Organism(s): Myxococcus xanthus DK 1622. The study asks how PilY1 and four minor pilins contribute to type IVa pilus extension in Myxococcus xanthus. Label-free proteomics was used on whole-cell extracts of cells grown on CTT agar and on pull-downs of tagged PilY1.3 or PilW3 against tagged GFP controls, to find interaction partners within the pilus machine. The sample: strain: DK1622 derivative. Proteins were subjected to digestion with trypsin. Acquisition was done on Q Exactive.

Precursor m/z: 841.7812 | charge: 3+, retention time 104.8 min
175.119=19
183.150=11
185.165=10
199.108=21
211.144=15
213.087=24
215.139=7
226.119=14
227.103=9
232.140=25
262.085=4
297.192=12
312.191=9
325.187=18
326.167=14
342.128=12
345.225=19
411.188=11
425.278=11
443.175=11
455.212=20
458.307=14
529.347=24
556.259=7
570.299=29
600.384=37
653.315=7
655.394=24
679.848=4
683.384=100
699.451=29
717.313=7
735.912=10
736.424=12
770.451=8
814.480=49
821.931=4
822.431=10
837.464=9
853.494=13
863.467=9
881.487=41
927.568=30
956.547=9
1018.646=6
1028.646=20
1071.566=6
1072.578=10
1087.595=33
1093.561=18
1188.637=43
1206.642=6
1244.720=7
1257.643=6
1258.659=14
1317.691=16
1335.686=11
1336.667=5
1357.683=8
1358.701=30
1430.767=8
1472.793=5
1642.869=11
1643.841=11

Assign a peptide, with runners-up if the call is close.
1) GRDVAALPTPDLETC(+57.02)LDVAALLGR 0.99

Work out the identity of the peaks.
175.12 y1+
183.15 int. LP-CO
199.11 int. PT
211.14 int. LP
213.09 int. PD
232.14 y2+
262.09 int. TC(+57.02)
312.19 int. LPT
345.23 y3+
411.19 int. PTPD
455.21 int. PDLE
458.31 y4+
529.35 y5+
556.26 int. PDLET
570.30 b6+
600.38 y6+
653.32 int. PTPDLE
655.39 a7+
683.38 b7+
699.45 y7+
814.48 y8+
821.93 y15++
853.49 a9+
863.47 b9-H2O+
881.49 b9+
927.57 y9+
1087.60 y10+
1093.56 b11+
1188.64 y11+
1206.64 b12+
1317.69 y12+
1335.69 b13+
1430.77 y13+
1642.87 y15+

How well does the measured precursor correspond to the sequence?
Error in ppm: +2.2 (calculated m/z 841.7794).

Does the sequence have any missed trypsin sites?
1 missed, following R2.

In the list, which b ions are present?
b6, b7, b9, b11, b12 and b13.